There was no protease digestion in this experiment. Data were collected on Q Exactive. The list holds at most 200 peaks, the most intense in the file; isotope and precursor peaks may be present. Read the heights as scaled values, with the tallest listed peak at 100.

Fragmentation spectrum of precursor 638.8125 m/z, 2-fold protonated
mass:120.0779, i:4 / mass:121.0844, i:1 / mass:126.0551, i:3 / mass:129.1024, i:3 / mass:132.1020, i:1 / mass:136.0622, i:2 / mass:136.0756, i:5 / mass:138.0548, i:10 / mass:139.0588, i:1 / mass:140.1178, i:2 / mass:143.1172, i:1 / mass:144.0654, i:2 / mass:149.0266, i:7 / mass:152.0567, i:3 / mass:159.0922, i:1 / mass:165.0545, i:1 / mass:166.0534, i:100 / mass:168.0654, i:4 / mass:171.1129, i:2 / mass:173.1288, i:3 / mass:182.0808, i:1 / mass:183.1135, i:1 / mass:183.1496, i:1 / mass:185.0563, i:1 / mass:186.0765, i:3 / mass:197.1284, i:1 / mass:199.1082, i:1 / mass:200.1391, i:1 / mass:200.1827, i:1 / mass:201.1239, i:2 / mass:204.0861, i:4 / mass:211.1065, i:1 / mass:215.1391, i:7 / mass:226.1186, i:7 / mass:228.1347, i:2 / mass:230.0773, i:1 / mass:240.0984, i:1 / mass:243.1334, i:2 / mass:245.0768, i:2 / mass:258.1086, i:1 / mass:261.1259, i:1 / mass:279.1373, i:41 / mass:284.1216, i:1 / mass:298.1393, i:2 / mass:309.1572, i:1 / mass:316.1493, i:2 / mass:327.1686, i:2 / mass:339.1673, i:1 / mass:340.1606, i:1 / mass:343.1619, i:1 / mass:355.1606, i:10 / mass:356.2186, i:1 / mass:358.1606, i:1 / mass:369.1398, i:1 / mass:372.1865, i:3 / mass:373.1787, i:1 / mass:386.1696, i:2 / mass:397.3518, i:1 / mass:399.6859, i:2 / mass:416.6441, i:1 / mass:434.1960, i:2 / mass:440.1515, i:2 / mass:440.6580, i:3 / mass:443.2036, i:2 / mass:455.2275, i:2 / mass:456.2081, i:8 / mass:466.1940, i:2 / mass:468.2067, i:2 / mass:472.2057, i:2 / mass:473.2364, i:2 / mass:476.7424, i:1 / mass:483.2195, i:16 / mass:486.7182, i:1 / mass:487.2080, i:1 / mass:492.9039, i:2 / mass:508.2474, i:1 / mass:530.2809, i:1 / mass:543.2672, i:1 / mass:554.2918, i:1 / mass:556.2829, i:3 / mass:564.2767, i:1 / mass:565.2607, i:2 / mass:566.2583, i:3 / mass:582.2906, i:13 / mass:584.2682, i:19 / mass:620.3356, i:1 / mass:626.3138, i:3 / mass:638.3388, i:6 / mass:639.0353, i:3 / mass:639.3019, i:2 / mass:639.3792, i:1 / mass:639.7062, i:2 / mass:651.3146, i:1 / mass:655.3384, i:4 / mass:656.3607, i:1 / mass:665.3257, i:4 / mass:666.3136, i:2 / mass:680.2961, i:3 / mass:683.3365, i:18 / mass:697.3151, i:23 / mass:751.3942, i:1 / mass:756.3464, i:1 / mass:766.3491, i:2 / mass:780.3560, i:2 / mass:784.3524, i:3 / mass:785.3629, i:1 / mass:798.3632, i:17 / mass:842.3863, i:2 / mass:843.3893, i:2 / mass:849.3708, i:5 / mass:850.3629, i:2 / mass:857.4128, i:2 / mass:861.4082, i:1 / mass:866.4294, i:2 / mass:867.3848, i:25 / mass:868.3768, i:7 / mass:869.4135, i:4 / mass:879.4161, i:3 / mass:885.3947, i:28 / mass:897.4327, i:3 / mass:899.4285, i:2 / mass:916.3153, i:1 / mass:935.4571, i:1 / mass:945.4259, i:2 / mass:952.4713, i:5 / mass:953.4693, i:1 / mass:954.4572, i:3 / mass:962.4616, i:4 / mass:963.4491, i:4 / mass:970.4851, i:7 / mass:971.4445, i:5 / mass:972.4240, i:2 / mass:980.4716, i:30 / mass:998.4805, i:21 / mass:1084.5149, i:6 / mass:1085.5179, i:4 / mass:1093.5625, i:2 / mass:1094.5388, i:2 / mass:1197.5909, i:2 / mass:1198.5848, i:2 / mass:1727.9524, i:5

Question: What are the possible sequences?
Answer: TPQEQVDSLIM[Oxidation] (confidence 98%)

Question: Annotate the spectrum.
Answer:
166.0534	y1
279.1373	y2
199.1082	b2
327.1686	b3
456.2081	b4
584.2682	b5
683.3365	b6
798.3632	b7
885.3947	b8
998.4805	b9
215.1391	y2-CH4SO
261.1259	y2-H2O
530.2809	y5-CH4SO
309.1572	b3-H2O
566.2583	b5-H2O
665.3257	b6-H2O
666.3136	b6-NH3
780.3560	b7-H2O
867.3848	b8-H2O
868.3768	b8-NH3
980.4716	b9-H2O
1093.5625	b10-H2O
1094.5388	b10-NH3
171.1129	a2
655.3384	a6
970.4851	a9
173.1288	int(SL-CO)
183.1135	int(SL-H2O)
200.1391	int(QV-CO)
201.1239	int(SL)
226.1186	int(PQ)
228.1347	int(QV)
240.0984	int(QE-H2O)
258.1086	int(QE)
298.1393	int(DSL-H2O)
316.1493	int(DSL)
343.1619	int(QVD)
355.1606	int(PQE)
386.1696	int(QEQ)
472.2057	int(EQVD)
483.2195	int(PQEQ)
582.2906	int(PQEQV)
697.3151	int(PQEQVD)

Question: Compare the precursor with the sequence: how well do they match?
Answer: The calculated m/z comes out at 638.8081, for an error of +6.9 ppm.